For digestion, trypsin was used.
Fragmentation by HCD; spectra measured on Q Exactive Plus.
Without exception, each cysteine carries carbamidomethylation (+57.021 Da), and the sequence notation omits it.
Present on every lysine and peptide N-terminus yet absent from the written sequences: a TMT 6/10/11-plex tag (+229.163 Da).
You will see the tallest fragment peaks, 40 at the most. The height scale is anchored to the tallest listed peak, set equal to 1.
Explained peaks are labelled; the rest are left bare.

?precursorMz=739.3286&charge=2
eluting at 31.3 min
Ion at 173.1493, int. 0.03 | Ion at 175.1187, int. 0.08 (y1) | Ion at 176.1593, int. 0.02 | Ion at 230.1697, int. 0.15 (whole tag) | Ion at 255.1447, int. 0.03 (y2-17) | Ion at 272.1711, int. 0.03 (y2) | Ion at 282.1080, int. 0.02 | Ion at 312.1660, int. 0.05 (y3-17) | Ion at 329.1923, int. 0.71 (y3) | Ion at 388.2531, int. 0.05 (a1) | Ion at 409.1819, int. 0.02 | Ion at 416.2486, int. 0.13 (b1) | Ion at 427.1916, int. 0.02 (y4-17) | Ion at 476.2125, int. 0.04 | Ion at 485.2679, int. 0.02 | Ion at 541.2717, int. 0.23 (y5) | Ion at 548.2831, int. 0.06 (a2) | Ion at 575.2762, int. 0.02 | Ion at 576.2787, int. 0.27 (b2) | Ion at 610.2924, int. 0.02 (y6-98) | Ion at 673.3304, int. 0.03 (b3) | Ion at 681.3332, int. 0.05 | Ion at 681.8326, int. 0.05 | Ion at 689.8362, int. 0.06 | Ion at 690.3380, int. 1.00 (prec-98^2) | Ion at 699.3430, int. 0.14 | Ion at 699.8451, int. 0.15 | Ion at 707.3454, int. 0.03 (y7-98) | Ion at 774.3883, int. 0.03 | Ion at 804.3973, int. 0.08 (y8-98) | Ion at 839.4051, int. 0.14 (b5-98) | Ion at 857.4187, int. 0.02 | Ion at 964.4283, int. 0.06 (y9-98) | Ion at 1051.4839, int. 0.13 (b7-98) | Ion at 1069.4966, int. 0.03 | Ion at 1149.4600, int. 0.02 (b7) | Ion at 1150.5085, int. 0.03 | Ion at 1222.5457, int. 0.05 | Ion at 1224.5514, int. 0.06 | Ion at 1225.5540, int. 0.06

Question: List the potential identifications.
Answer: WCPPS(ph)PDGPR
Confidence: confident, 99%

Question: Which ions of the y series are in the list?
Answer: y1, y2, y3 and y5.

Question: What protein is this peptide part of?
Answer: GRB10-interacting GYF protein 2 (gigyf2, Q4KME6), residues 239 to 248.

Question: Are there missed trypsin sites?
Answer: The peptide contains none.